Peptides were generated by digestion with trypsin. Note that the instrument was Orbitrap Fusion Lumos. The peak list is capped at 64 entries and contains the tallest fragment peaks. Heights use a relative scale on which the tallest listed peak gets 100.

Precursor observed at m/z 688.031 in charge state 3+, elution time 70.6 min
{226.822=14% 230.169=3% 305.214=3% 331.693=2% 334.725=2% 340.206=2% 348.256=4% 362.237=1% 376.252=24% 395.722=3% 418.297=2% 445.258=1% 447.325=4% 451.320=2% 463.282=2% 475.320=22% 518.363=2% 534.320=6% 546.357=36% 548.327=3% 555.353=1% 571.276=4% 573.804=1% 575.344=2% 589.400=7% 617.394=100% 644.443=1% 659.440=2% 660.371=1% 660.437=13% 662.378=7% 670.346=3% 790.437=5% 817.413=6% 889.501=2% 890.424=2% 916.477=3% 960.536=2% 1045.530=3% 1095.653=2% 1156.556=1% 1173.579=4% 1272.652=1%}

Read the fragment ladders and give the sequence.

Charge 3+ and m/z 688.031 put the neutral mass of the precursor at 2061.071 Da.

Series: y; read from: C-terminus; start: water plus a proton (19.018):
y ion 571.276: +552.258 = residues not identified by this step
y ion 670.346: +99.070 = V
y ion 817.413: +147.067 = F
y ion 916.477: +99.064 = V
y ion 1045.530: +129.053 = E
y ion 1173.579: +128.049 = Q
y ion 1272.652: +99.073 = V
From the last y ion to the intact peptide (MH+): 789.43 = residues not identified by this step

The b ladder begins at 1.007 (a proton) and is read from the N-terminus:
b1 362.237: +361.230 = G with the terminal +304.21
b2 463.282: +101.045 = T
b3 534.320: +71.038 = A
b4 662.378: +128.058 = Q
b5 790.437: +128.059 = Q
b6 889.501: +99.064 = V

These steps get as far as (tmtpro)-GTAQQVQEVFV[552.258], leaving the gaps open.

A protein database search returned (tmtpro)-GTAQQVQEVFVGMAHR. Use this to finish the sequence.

The gap of 552.258 is GMAHR, calculated 552.259.
Whole peptide: calculated 2061.075 Da, measured 2061.071.

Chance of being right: 0.99
Fragment annotation: y5+ = 571.276; y6+ = 670.346; y7+ = 817.413; y8+ = 916.477; y9+ = 1045.530; y10+ = 1173.579; y11+ = 1272.652; b1+ = 362.237; b2+ = 463.282; b3+ = 534.320; b4+ = 662.378; b5+ = 790.437; b6+ = 889.501; y10-NH3+ = 1156.556; tag ion = 305.214